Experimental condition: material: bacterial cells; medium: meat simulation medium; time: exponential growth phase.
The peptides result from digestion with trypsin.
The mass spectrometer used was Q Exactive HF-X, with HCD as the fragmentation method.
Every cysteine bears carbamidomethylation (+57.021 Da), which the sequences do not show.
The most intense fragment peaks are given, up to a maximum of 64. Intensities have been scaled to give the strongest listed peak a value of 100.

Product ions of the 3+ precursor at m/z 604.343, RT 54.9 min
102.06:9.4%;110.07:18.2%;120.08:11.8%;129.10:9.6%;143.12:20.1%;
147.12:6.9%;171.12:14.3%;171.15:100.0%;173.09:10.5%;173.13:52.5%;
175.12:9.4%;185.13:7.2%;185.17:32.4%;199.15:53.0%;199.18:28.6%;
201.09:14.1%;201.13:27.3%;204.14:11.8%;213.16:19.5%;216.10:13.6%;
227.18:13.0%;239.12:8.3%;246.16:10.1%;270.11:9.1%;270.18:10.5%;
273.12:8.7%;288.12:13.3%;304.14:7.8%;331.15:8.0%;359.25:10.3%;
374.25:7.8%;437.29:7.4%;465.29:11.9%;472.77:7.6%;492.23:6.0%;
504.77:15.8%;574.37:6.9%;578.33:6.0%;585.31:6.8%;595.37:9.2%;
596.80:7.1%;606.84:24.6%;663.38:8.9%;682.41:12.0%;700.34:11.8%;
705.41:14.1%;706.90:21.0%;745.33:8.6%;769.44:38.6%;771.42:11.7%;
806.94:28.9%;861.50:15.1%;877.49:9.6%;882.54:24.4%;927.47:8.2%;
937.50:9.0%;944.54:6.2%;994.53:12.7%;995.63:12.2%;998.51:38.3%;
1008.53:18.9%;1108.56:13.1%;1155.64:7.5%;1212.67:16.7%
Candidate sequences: {"VVAESLGCLLSSHVIAR": "near certain"}
PTMs: only the fixed ones | Chemical formula: C78H135N23O24S | Calculated mass: 1809.9771 Da | Backbone bonds with an ion: 12 of 16 | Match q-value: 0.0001 | From protein: BMC domain-containing protein (BTBSAS_20040, A0A1D2K2J0) | Location: 63-79 | Taxon: Brochothrix thermosphacta | Measured neutral mass: 1810.007 Da
Annotation: [(102.06, "E immonium"), (110.07, "H immonium"), (171.15, "a2"), (175.12, "y1"), (199.15, "b2"), (246.16, "y2"), (270.11, "AES-H2O internal"), (270.18, "b3"), (288.12, "AES internal"), (331.15, "LGC internal"), (359.25, "y3"), (578.33, "y10++"), (595.37, "y5"), (606.84, "y11++"), (663.38, "y12++"), (682.41, "y6"), (706.90, "y13++"), (769.44, "y7"), (771.42, "y14++"), (806.94, "y15++"), (1155.64, "y10"), (1212.67, "y11")]
Another precursor seems to contribute: SIM(+15.99)GVMSLGIGK (2+, m/z 604.83): y1 147.12, b2 201.13, y2 204.14, y4 374.25, y7 705.41, y9 861.50, y10 1008.53